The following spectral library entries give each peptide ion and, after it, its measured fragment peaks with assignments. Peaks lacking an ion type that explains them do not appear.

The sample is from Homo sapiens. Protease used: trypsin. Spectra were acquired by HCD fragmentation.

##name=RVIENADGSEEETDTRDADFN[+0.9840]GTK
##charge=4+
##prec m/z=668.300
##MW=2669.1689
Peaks
mz 102.055 intensity 49 "Imm-E" | mz 120.081 intensity 7 "Imm-F" | mz 129.102 intensity 30 "y1-H2O" | mz 130.087 intensity 21 "y1-NH3" | mz 147.113 intensity 37 "y1" | mz 187.072 intensity 7 "int(AD)"
mz 189.086 intensity 7 "int(SE-CO)" | mz 217.083 intensity 8 "int(SE)" | mz 241.081 intensity 15 "int(EE-H2O)" | mz 248.161 intensity 6 "y2" | mz 256.178 intensity 7 "b2" | mz 259.093 intensity 7 "int(EE)"
mz 305.182 intensity 60 "y3" | mz 341.265 intensity 9 "a3" | mz 369.261 intensity 54 "b3" | mz 420.207 intensity 10 "y4" | mz 498.303 intensity 60 "b4" | mz 563.263 intensity 38 "y10 2+"
mz 567.276 intensity 52 "y5" | mz 591.764 intensity 8 "b11-H2O 2+" | mz 612.348 intensity 100 "b5" | mz 620.777 intensity 9 "y11 2+" | mz 655.386 intensity 18 "a6" | mz 671.300 intensity 24 "y12 2+"
mz 682.298 intensity 7 "y6" | mz 683.386 intensity 24 "b6" | mz 735.819 intensity 24 "y13 2+" | mz 791.332 intensity 7 "y14-H2O 2+" | mz 791.840 intensity 10 "y14-NH3 2+" | mz 798.407 intensity 37 "b7"
mz 800.340 intensity 35 "y14 2+" | mz 855.431 intensity 24 "b8" | mz 855.857 intensity 9 "y15-H2O 2+" | mz 864.857 intensity 30 "y15 2+" | mz 908.367 intensity 9 "y16 2+" | mz 924.453 intensity 7 "b9-H2O"
mz 925.450 intensity 8 "b9-NH3" | mz 936.899 intensity 16 "y17 2+" | mz 937.406 intensity 29 "y17 2+ isotope" | mz 994.406 intensity 19 "y18 2+"
Confidence: 0.99

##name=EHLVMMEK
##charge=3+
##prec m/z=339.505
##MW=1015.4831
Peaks
mz 110.072 intensity 3 "Imm-H" | mz 129.104 intensity 26 "y1-H2O" | mz 130.088 intensity 20 "y1-NH3" | mz 147.114 intensity 37 "y1" | mz 233.098 intensity 12 "int(ME-CO)" | mz 235.095 intensity 7 "int(MM-CO)"
mz 240.136 intensity 9 "b4 2+" | mz 249.101 intensity 45 "b2-H2O" | mz 258.147 intensity 38 "y2-H2O" | mz 261.093 intensity 8 "int(ME)" | mz 263.090 intensity 7 "int(MM)" | mz 267.111 intensity 53 "b2"
mz 276.157 intensity 32 "y2" | mz 362.185 intensity 38 "b3-H2O" | mz 371.181 intensity 2 "b6 2+" | mz 380.196 intensity 100 "b3" | mz 407.200 intensity 59 "y3" | mz 451.271 intensity 8 "a4"
mz 461.254 intensity 23 "b4-H2O" | mz 479.265 intensity 30 "b4" | mz 538.243 intensity 17 "y4" | mz 610.307 intensity 3 "b5"
Confidence: 0.99

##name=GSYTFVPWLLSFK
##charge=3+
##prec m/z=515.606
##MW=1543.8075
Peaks
mz 117.065 intensity 12 "a2" | mz 120.080 intensity 54 "Imm-F" | mz 129.102 intensity 26 "y1-H2O" | mz 130.086 intensity 18 "y1-NH3" | mz 136.075 intensity 100 "Imm-Y" | mz 145.060 intensity 12 "b2"
mz 147.112 intensity 30 "y1" | mz 159.091 intensity 41 "Imm-W" | mz 199.179 intensity 9 "int(LL-CO)" | mz 221.127 intensity 45 "int(TF-CO)" | mz 227.174 intensity 8 "int(LL)" | mz 231.111 intensity 7 "int(TF-H2O)"
mz 237.122 intensity 12 "int(YT-CO)" | mz 247.106 intensity 28 "int(YT-H2O)" | mz 249.122 intensity 29 "int(TF)" | mz 256.143 intensity 40 "int(PW-CO)" | mz 265.116 intensity 10 "int(YT)" | mz 272.174 intensity 6 "int(WL-CO)"
mz 276.169 intensity 8 "y2-H2O" | mz 284.138 intensity 69 "int(PW)" | mz 290.112 intensity 13 "b3-H2O" | mz 294.179 intensity 31 "y2" | mz 296.195 intensity 7 "int(LLS-H2O)" | mz 300.169 intensity 6 "int(WL)"
mz 314.205 intensity 6 "int(LLS)" | mz 381.211 intensity 58 "y3" | mz 391.156 intensity 14 "b4-H2O" | mz 397.221 intensity 28 "int(PWL)" | mz 409.169 intensity 6 "b4" | mz 445.758 intensity 17 "y7 2+"
mz 476.284 intensity 11 "y4-H2O" | mz 494.294 intensity 58 "y4" | mz 538.227 intensity 14 "b5-H2O" | mz 607.378 intensity 65 "y5" | mz 637.294 intensity 9 "b6-H2O" | mz 793.456 intensity 32 "y6"
mz 890.508 intensity 30 "y7"
Confidence: 0.99

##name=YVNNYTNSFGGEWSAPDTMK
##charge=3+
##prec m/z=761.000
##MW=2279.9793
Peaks
mz 120.081 intensity 45 "Imm-F" | mz 129.102 intensity 8 "y1-H2O" | mz 136.076 intensity 32 "Imm-Y" | mz 147.112 intensity 6 "y1" | mz 159.092 intensity 75 "Imm-W" | mz 187.071 intensity 6 "int(GE)"
mz 229.093 intensity 6 "int(NN)" | mz 235.143 intensity 28 "a2" | mz 244.091 intensity 7 "int(GGE)" | mz 263.137 intensity 8 "b2" | mz 278.153 intensity 5 "y2" | mz 379.201 intensity 20 "y3"
mz 392.154 intensity 6 "int(NNY)" | mz 445.173 intensity 6 "int(PDTM)" | mz 459.706 intensity 7 "y8-NH3 2+" | mz 468.222 intensity 5 "y8 2+" | mz 493.203 intensity 4 "int(NNYT)" | mz 573.268 intensity 7 "y5-H2O"
mz 591.280 intensity 93 "y5" | mz 654.286 intensity 9 "b5" | mz 662.318 intensity 56 "y6" | mz 749.347 intensity 100 "y7" | mz 755.331 intensity 5 "b6" | mz 935.432 intensity 44 "y8"
mz 939.383 intensity 5 "b8-NH3" | mz 956.394 intensity 6 "b8" | mz 1121.484 intensity 7 "y10" | mz 1178.519 intensity 25 "y11"
Confidence: 0.99

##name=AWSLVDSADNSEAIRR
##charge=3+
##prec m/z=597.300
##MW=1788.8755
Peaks
mz 102.056 intensity 7 "Imm-E" | mz 112.088 intensity 6 "Imm-R-NH3" | mz 159.092 intensity 19 "Imm-W" | mz 173.093 intensity 3 "int(EA-CO)" | mz 173.129 intensity 24 "int(SL-CO)" | mz 175.119 intensity 32 "y1"
mz 183.113 intensity 2 "int(SL-H2O)" | mz 187.072 intensity 3 "int(AD)" | mz 187.107 intensity 3 "int(VD-CO)" | mz 201.088 intensity 3 "int(EA)" | mz 201.124 intensity 26 "int(SL)" | mz 215.103 intensity 3 "int(VD)"
mz 230.129 intensity 42 "a2" | mz 258.124 intensity 35 "b2" | mz 327.146 intensity 9 "b3-H2O" | mz 345.156 intensity 8 "b3" | mz 423.233 intensity 52 "y7 2+" | mz 440.228 intensity 2 "b4-H2O"
mz 480.748 intensity 6 "y8 2+" | mz 498.313 intensity 3 "y4-NH3" | mz 515.338 intensity 3 "y4" | mz 516.265 intensity 3 "y9 2+" | mz 550.777 intensity 3 "y10-H2O 2+" | mz 551.274 intensity 3 "y10-NH3 2+"
mz 559.782 intensity 77 "y10 2+" | mz 617.294 intensity 38 "y11 2+" | mz 666.829 intensity 37 "y12 2+" | mz 723.372 intensity 18 "y13 2+" | mz 757.876 intensity 6 "y14-H2O 2+" | mz 766.887 intensity 100 "y14 2+"
mz 828.433 intensity 6 "y7-NH3" | mz 943.461 intensity 5 "y8-NH3" | mz 1014.495 intensity 3 "y9-NH3" | mz 1216.562 intensity 4 "y11-NH3" | mz 1233.586 intensity 2 "y11"
Confidence: 0.99